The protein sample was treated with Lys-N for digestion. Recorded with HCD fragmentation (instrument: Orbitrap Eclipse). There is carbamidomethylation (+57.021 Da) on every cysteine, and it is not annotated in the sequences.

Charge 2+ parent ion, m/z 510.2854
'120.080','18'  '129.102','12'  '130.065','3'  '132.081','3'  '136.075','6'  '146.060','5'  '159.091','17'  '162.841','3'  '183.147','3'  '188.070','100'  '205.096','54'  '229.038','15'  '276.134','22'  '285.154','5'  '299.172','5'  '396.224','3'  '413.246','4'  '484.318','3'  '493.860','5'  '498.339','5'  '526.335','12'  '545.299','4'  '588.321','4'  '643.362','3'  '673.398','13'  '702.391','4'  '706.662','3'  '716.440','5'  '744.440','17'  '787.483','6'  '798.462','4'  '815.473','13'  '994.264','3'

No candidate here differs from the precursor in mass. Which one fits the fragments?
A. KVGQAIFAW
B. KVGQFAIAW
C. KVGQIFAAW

C. The b and y ion matches total 5 for A, 5 for B and 7 for C.

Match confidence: fairly confident, 95%
Labelled peaks: 120.080 immonium F, 159.091 immonium W, 205.096 y1, 276.134 y2, 285.154 int(VGQ), 299.172 int(GQI), 396.224 b4-NH3, 413.246 b4, 498.339 a5, 526.335 b5, 673.398 b6, 716.440 a7, 744.440 b7, 787.483 a8, 798.462 b8-NH3, 815.473 b8